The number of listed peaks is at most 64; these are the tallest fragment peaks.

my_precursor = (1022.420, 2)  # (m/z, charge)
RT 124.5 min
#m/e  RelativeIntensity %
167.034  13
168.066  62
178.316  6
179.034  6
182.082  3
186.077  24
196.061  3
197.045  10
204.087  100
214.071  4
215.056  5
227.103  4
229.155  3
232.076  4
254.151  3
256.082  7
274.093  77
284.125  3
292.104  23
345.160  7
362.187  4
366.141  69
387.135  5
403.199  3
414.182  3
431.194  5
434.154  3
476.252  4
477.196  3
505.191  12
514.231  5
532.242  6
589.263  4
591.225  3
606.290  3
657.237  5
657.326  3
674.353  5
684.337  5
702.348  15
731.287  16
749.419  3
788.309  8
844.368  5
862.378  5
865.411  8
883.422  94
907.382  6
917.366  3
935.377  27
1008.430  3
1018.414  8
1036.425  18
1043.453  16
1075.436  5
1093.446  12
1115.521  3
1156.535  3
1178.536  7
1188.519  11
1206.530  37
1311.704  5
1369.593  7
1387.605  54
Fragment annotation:
ion	m/z
y1	182.082
y6	657.326
y8	883.422
y9	1043.453
y10	1156.535
b2	232.076
b3	345.160
b4	505.191
b6	731.287
b7	788.309
b8	935.377
b9	1036.425
b10	1093.446
b11	1206.530
y8-18	865.411
b8-18	917.366
b9-18	1018.414
b10-18	1075.436
b11-18	1188.519
a4	477.196
a8	907.382
a9	1008.430
a11	1178.536
oxonium HexNAc-2H2O	168.066
oxonium HexNAc-H2O	186.077
oxonium HexNAc	204.087
oxonium NeuAc-H2O	274.093
oxonium NeuAc	292.104
oxonium HexHexNAc	366.141
oxonium HexHexNAcNeuAc	657.237
Y0	1387.605
int. PE	227.103
int. PEG	284.125
int. C[Carbamidomethyl]PE	387.135
int. PEGF	431.194
int. C[Carbamidomethyl]LC[Carbamidomethyl]	434.154
int. PEGFT	532.242
int. PEGFTG	589.263
Matches:
1. AC[Carbamidomethyl]LC[Carbamidomethyl]PEGFT[Glycan:O-HexNAc1Hex1NeuAc1]GLY	90%
Elemental formula: C86H130N16O37S2
Theoretical neutral mass: 2042.8224 Da
Share of listed intensity explained: 85%
Protein match: Vasorin (VASN, Q6EMK4)
Protein's organism: Homo sapiens

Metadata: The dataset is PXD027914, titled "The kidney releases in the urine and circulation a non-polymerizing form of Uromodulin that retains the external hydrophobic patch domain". Source species: Homo sapiens. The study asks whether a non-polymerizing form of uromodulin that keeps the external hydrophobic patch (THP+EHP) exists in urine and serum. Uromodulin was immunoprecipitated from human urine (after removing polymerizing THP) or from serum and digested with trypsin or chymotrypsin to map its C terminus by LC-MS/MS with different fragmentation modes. Experimental condition: method: Orbitrap Fusion Lumos, chymotrypsin digest, EThcD. Proteolysis: chymotrypsin. Fragmentation used: HCD.